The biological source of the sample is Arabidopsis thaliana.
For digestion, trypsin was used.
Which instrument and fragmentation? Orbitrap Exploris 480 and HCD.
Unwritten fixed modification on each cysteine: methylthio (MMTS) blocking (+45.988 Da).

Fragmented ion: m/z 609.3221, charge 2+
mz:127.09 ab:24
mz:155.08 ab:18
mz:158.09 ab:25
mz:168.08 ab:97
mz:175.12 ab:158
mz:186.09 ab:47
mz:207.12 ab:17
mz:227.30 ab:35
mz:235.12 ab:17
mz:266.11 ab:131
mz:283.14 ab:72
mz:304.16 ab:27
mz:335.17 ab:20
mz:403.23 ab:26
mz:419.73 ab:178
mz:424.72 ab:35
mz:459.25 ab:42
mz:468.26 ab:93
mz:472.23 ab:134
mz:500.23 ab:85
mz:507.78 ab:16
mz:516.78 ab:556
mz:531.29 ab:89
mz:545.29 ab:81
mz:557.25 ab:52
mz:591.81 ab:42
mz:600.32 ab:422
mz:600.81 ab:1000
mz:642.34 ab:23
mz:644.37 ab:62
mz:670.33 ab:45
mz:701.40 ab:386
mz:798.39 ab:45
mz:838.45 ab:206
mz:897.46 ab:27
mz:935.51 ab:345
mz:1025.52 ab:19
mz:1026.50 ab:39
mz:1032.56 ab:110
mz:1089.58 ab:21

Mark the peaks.
175.12 (y1+ +R) | 304.16 (y2+ +E) | 403.23 (y3+ +V) | 531.29 (y4+ +Q) | 644.37 (y5+ +I) | 701.40 (y6+ +G) | 838.45 (y7+ +H) | 419.73 (y7++) | 935.51 (y8+ +P) | 468.26 (y8++) | 1032.56 (y9+ +P) | 516.78 (y9++) | 1089.58 (y10+ +G) | 545.29 (y10++) | 186.09 (b2+ +QG) | 283.14 (b3+ +P) | 459.25 (y8-H2O++) | 507.78 (y9-H2O++) | 168.08 (b2-H2O+) | 266.11 (b3-NH3+) | 500.23 (b5-NH3+) | 557.25 (b6-NH3+) | 670.33 (b7-NH3+) | 798.39 (b8-NH3+) | 897.46 (b9-NH3+) | 1025.52 (b10-H2O+) | 1026.50 (b10-NH3+) | 158.09 (a2+) | 600.32 (p-H2O++) | 600.81 (p-NH3++) | 127.09 (internal GP-CO) | 155.08 (internal GP) | 207.12 (internal PH-CO) | 235.12 (internal PH)

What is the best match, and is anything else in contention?
QGPPHGIQVER (99%)

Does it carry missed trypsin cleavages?
There are none.

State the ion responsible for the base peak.
The ion p-NH3++ gives the peak at m/z 600.81; it corresponds to the whole peptide after loss of ammonia.